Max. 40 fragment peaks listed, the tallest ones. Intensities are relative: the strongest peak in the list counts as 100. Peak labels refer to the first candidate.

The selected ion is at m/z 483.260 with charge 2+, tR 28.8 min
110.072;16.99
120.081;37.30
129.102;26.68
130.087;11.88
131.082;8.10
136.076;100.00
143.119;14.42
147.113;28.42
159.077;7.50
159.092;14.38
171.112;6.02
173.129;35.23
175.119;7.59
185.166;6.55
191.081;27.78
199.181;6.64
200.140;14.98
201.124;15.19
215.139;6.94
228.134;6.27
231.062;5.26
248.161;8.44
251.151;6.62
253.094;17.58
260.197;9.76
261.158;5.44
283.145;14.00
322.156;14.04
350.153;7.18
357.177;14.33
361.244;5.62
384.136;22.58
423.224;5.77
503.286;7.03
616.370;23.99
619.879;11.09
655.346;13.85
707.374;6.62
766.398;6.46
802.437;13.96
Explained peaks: 136.076 [Y immonium] | 147.113 [y1+] | 129.102 [y1-H2O+] | 616.370 [y5+] | 159.092 [W immonium] | 357.177 [INE internal] | 322.156 [a2+] | 802.437 [y6+] | 130.087 [y1-NH3+] | 260.197 [y2+] | 350.153 [b2+] | 503.286 [y4+]
Best hit: YWINEIK [98%]
PTMs: none
Molecular formula: C47H68N10O12
Explained intensity: 44%
Backbone bonds with an ion: 5 of 6
Observed mass: 964.505 Da
Stretches of unproven order: N4-E5

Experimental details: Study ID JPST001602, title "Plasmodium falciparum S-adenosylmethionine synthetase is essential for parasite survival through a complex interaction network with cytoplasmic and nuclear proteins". The sample: organism: Plasmodium falciparum; strain: NF54; extract: streptavidin pull-down of biotinylated proteins; method: nanoLC-MS/MS Orbitrap Exploris 480 DDA positive mode. Protease used: trypsin. Note that fragmentation was by HCD.